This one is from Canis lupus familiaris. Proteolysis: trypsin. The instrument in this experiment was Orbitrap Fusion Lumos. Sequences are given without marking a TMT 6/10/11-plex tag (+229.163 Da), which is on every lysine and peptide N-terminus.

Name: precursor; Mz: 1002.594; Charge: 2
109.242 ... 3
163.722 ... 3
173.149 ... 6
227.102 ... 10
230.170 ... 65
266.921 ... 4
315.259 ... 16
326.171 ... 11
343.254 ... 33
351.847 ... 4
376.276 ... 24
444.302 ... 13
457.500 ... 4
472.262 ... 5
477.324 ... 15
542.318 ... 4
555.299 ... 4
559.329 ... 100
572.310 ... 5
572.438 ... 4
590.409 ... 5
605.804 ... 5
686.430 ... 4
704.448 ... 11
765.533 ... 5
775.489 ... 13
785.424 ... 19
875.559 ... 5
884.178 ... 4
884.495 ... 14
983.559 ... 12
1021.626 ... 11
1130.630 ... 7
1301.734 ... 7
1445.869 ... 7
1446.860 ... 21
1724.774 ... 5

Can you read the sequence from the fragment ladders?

Precursor m/z 1002.594 at 2+ works out to 2003.173 Da neutral mass.

y series, reading in from the C-terminus, initial value water plus a proton (19.018):
y1 376.276: +357.258 = K(+229.16)
y2 477.324: +101.048 = T
y3 590.409: +113.085 = L/I
y4 704.448: +114.039 = N
y5 775.489: +71.041 = A
y7 1021.626: +246.137 = maybe F + V; order not shown
y? 1445.869: +424.243 = residues left unassigned
Step from the final y ion to the whole peptide (MH+): 558.31 = residues left unassigned

The b ladder begins at 1.007 (a proton) and is read from the N-terminus:
b1 343.254: +342.247 = L/I with the terminal +229.16
b2 444.302: +101.048 = T
b3 559.329: +115.027 = D
b5 785.424: +226.095 = maybe E + P; order not shown
b6 884.495: +99.071 = V
b7 983.559: +99.064 = V
b8 1130.630: +147.071 = F

Across the two ladders, b 1130.630 to the complement of y 775.489: 99.07 = V

These singly charged ions give only part of the sequence: LTD[226.095 Da]VVFVANLTK. Each L may be isoleucine.

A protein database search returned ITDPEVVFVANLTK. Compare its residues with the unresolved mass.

226.095 Da is PE, whose residues add up to 226.095.
Whole peptide: calculated 2003.171 Da, measured 2003.173.

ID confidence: high
Peak annotations:
559.33,b3+
230.17,tag ion
343.25,b1+
376.28,y1+
785.42,b5+
315.26,a1+
477.32,y2+
884.50,b6+
775.49,y5+
444.30,b2+
983.56,b7+
1021.63,y7+
326.17,int PEV
704.45,y4+
227.10,int PE
1130.63,b8+
1445.87,y11+
572.31,int PEVVF
590.41,y3+